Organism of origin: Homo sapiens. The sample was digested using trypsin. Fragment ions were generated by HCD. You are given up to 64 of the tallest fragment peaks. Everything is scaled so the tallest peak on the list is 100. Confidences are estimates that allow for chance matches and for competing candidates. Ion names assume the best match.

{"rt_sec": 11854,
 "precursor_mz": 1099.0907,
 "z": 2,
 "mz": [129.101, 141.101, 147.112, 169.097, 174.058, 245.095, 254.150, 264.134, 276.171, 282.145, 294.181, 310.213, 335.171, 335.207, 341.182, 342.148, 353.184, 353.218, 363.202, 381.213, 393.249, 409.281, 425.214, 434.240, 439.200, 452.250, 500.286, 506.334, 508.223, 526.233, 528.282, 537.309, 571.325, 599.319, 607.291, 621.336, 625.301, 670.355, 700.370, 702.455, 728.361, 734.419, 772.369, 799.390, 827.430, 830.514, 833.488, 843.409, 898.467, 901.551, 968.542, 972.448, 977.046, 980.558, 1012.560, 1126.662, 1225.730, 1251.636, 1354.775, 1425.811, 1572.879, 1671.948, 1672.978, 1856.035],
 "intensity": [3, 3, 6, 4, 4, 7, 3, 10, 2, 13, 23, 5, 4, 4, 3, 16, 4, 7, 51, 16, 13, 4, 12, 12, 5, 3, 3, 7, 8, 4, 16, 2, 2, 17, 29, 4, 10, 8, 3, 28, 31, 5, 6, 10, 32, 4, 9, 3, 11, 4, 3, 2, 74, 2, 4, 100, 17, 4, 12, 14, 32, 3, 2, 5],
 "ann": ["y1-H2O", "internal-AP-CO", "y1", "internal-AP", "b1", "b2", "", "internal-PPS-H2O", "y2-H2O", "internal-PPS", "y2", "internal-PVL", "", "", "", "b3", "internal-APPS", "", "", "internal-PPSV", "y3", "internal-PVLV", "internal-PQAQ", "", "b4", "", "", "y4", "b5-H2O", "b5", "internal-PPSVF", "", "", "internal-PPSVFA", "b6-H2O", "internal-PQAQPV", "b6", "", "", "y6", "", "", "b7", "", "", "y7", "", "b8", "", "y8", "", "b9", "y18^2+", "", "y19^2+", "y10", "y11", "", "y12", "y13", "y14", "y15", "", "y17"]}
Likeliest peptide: [Acetyl]-MAPPSVFAEVPQAQPVLVFK
Match confidence: 99%
Elemental formula: C104H161N23O27S | Precursor error: +0.7 ppm | Share of listed intensity explained: 72% | Observed mass: 2196.167 Da